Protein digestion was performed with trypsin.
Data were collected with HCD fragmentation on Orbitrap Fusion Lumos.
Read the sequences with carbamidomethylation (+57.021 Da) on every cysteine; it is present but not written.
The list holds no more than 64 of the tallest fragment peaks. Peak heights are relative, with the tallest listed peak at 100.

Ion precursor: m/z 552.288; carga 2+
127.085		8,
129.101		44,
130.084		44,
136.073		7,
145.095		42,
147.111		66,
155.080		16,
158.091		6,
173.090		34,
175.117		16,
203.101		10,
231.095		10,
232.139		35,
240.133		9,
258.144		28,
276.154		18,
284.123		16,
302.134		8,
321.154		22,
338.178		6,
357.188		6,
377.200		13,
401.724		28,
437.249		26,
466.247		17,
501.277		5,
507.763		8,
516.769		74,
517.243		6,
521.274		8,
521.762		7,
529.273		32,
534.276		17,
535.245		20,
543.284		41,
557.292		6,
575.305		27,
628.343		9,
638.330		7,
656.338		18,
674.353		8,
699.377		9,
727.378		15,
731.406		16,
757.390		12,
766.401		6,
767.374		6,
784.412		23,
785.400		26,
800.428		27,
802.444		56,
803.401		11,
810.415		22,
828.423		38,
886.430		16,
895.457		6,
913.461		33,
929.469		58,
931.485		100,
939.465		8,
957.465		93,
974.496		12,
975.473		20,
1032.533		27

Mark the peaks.
ion	m/z
y1 +K	147.111
y2 +E	276.154
y3 +T	377.200
y5 +PT	575.305
y6 +R	731.406
y7 +A	802.444
y7++	401.724
y8 +E	931.485
y8++	466.247
y9 +T	1032.533
y9++	516.769
b2 +AT	173.090
b3 +E	302.134
b5 +AR	529.273
b7 +PT	727.378
b8 +T	828.423
b9 +E	957.465
y1-H2O	129.101
y1-NH3	130.084
y2-H2O	258.144
y5-H2O	557.292
y9-H2O++	507.763
b2-H2O	155.080
b3-H2O	284.123
b8-H2O	810.415
b9-H2O	939.465
a2	145.095
a5	501.277
a7	699.377
a8	800.428
a9	929.469
precursor-H2O++	543.284
TT internal	203.101
EAR internal	357.188

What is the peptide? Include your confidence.
ATEARPTTEK, 0.99

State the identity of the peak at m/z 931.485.
m/z 931.485 is y8: the last 8 residues (EARPTTEK), charge 1+.

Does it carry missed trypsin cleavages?
There are none.